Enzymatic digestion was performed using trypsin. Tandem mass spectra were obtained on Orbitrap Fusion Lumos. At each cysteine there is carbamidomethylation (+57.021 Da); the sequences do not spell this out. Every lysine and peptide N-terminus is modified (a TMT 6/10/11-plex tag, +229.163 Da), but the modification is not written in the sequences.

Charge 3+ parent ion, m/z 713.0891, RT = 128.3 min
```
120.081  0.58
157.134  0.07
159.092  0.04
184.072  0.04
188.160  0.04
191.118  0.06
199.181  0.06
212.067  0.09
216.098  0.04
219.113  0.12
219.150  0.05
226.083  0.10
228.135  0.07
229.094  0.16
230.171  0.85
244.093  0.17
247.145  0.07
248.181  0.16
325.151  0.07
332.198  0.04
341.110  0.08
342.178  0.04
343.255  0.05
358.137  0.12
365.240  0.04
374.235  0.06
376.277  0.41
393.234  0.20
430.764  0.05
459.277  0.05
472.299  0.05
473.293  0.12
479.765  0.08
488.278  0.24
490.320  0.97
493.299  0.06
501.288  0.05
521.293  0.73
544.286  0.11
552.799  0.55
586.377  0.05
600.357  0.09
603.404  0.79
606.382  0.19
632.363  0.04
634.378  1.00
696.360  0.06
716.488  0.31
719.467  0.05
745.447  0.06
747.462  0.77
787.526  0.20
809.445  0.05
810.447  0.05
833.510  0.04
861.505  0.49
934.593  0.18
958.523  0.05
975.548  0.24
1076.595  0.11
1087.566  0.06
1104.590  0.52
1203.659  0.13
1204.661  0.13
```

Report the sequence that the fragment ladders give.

Neutral mass 2136.245 Da (precursor m/z 713.0891, 3+).

The y series is read from the C-terminus and starts from water plus a proton (19.018):
y1 376.277: +357.259 = K(+229.16)
y2 490.320: +114.043 = N
y3 603.404: +113.084 = L/I
y4 716.488: +113.084 = L/I
y5 787.526: +71.038 = A
y6 934.593: +147.067 = F
The gap from the last y ion to the whole peptide (MH+) is 1202.66, which corresponds to unidentified residues

Stepping through the b ions from the N-terminus, beginning from a proton (1.007):
b1 393.234: +392.227 = Y with the terminal +229.16
b2 521.293: +128.059 = Q
b3 634.378: +113.085 = L/I
b4 747.462: +113.084 = L/I
b5 861.505: +114.043 = N
b6 975.548: +114.043 = N
b7 1104.590: +129.042 = E
b8 1203.659: +99.069 = V

The matched sequence, YQILNNEVFAILNK, has a theoretical mass of 2136.235 Da. Telling L from I takes more than these masses.

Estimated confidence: 99%
Marked peaks:
  634.38 b3
  490.32 y2
  230.17 whole tag
  603.40 y3
  747.46 b4
  521.29 b2
  120.08 imm(F)
  1104.59 b7
  861.51 b5
  376.28 y1
  716.49 y4
  975.55 b6
  787.53 y5
  393.23 b1
  606.38 a3
  934.59 y6
  244.09 int NE
  229.09 int NN
  1204.66 b8 13C
  1203.66 b8
  358.14 int NNE
  473.29 y2-NH3
  219.11 int FA
  1076.60 a7
  226.08 int NE-H2O
  228.14 int LN
  247.15 int VF
  1087.57 b7-NH3
  191.12 int FA-CO
  493.30 a2
  586.38 y3-NH3
  219.15 int VF-CO
  719.47 a4
  958.52 b6-NH3
  342.18 int LNN
  332.20 int FAI
  365.24 a1
  216.10 int NE-CO
  833.51 a5